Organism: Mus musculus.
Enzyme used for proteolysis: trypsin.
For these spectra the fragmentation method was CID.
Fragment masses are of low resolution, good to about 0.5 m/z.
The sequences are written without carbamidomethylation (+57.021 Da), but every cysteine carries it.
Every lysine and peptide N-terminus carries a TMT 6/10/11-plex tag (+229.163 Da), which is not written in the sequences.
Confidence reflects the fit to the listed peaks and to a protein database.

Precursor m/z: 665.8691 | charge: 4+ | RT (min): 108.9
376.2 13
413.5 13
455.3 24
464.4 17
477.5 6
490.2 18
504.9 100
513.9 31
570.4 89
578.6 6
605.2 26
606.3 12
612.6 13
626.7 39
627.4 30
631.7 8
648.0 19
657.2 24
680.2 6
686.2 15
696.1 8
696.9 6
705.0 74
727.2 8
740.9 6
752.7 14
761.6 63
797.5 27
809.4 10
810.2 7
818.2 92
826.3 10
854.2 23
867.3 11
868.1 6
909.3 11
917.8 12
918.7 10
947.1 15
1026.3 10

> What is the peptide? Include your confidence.
VPEGDVTVILNNLLEGYDNK
Assignment confidence: 99%

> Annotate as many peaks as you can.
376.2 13 y1
413.5 13 n/a
455.3 24 n/a
464.4 17 n/a
477.5 6 y6^2
490.2 18 y2
504.9 100 n/a
513.9 31 b8^2
570.4 89 b9^2
578.6 6 n/a
605.2 26 y3
606.3 12 y3 iso1
612.6 13 n/a
626.7 39 b10^2
627.4 30 n/a
631.7 8 n/a
648.0 19 y9^2
657.2 24 n/a
680.2 6 n/a
686.2 15 n/a
696.1 8 n/a
696.9 6 n/a
705.0 74 y10^2
727.2 8 b5
740.9 6 b12^2
752.7 14 n/a
761.6 63 y11^2
797.5 27 b13^2
809.4 10 n/a
810.2 7 n/a
818.2 92 y12^2
826.3 10 b6
854.2 23 b14^2
867.3 11 y13^2
868.1 6 n/a
909.3 11 n/a
917.8 12 y14^2
918.7 10 n/a
947.1 15 b16^2
1026.3 10 n/a